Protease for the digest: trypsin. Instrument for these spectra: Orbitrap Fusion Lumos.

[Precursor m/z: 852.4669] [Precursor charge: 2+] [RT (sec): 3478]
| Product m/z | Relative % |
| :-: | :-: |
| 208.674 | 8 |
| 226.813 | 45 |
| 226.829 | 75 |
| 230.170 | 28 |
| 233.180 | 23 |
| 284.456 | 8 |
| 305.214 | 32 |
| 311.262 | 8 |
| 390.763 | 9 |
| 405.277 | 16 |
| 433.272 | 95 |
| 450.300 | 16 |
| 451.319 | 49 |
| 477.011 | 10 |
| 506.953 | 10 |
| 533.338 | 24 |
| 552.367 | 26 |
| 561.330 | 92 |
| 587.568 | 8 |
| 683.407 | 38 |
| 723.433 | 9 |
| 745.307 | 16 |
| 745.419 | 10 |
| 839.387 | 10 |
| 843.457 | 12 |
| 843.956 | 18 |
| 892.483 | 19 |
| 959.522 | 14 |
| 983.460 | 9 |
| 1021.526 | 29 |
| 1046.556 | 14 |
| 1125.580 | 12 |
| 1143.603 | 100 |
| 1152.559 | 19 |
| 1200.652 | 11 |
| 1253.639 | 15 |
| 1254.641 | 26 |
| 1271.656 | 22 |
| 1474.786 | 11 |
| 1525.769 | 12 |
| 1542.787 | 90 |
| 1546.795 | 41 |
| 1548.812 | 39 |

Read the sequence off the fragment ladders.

The precursor appears at m/z 852.4669 with charge 2+; its neutral mass is 1702.919 Da.

Take water plus a proton (19.018) as the start and read the y series from the C-terminus:
y1 451.319: +432.301 = K(+304.21)
y2 552.367: +101.048 = T
y3 683.407: +131.040 = M
y5 959.522: +276.115 = a gap consistent with E + F
y6 1046.556: +87.034 = S
y7 1143.603: +97.047 = P
y8 1271.656: +128.053 = Q
Step from the final y ion to the whole peptide (MH+): 432.27 = Q with the terminal +304.21

The b ions, taken from the N-terminus, build up from a proton (1.007):
b1 433.272: +432.265 = Q with the terminal +304.21
b2 561.330: +128.058 = Q
b4 745.419: +184.089 = a gap consistent with P + S
b5 892.483: +147.064 = F
b6 1021.526: +129.043 = E
b7 1152.559: +131.033 = M
Gap from the last b ion to MH+ - H2O: 533.36 = a gap consistent with K(+304.21) + T

[TMTpro]-QQPSFEMTK[TMTpro] matches; calculated mass 1702.921 Da.

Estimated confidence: 99%
Interpreted peaks:
451.319  y1 +K[TMTpro]
552.367  y2 +T
683.407  y3 +M
959.522  y5 +FE
1046.556  y6 +S
1143.603  y7 +P
1271.656  y8 +Q
433.272  b1 +[TMTpro]-Q
561.330  b2 +Q
745.419  b4 +PS
892.483  b5 +F
1021.526  b6 +E
1152.559  b7 +M
1254.641  y8-NH3
405.277  a1
533.338  a2
843.457  precursor-H2O++
843.956  precursor-NH3++
305.214  tag ion